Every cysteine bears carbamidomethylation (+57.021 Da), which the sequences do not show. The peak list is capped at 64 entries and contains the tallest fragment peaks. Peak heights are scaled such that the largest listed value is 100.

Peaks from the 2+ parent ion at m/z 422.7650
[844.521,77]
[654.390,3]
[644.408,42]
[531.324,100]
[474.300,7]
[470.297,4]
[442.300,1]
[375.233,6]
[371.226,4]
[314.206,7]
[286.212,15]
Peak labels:
a2	286.212
b2	314.206
b3	371.226
y3	375.233
a4	442.300
b4	470.297
y4	474.300
y5	531.324
y6	644.408
parent	844.521
Best hit: K[+72.0211]LGVSIR
Match confidence: 75%

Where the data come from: Biological source: Mus musculus. Kidney tissue ground in liquid nitrogen and lysed in 8 M urea with deacetylase inhibitors (NAM, TSA). Proteins reduced with DTT, alkylated with iodoacetamide and digested with trypsin. Lactyl-lysine peptides enriched, analysed by LC-MS/MS on a timsTOF Pro. Experimental condition: material: kidney. Proteolysis: trypsin. Measurements were performed with timsTOF Pro as the instrument. Multiply charged fragments may be listed at their singly charged m/z, since the data were charge-deconvoluted.